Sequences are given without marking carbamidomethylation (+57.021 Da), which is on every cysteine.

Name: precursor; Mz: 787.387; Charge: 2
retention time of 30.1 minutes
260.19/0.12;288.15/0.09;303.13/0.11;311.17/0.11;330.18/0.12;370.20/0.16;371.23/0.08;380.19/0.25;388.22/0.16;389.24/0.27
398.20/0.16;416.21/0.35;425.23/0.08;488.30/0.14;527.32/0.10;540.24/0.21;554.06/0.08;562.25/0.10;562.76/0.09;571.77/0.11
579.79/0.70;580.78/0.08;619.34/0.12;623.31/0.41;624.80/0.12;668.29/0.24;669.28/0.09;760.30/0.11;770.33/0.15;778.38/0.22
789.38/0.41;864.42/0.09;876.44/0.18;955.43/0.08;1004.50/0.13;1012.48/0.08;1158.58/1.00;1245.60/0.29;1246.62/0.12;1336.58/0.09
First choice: AGSLSPGQEQMVELK (99%)
Modifications: none
Formula: C66H112N18O24S
Share of listed intensity explained: 64%
Backbone bonds with an ion: 8 of 14
Neutral mass: 1572.759 Da
Order not shown by the fragments: A1-L4, P6-G7, E9-Q10, L14-K15
Assignments: y2 at 260.19 | int. SLS at 288.15 | b4-H2O at 311.17 | y3-H2O at 371.23 | a5 at 388.22 | y3 at 389.24 | b5-H2O at 398.20 | b5 at 416.21 | y4 at 488.30 | int. PGQEQ at 540.24 | y10++ at 579.79 | y5 at 619.34 | y11++ at 623.31 | precursor-H2O++ at 778.38 | y7 at 876.44 | b10 at 955.43 | y8 at 1004.50 | y10 at 1158.58 | y11 at 1245.60

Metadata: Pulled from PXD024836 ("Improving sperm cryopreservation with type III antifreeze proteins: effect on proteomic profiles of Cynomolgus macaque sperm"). Enzyme used for proteolysis: trypsin. Spectra from timsTOF Pro.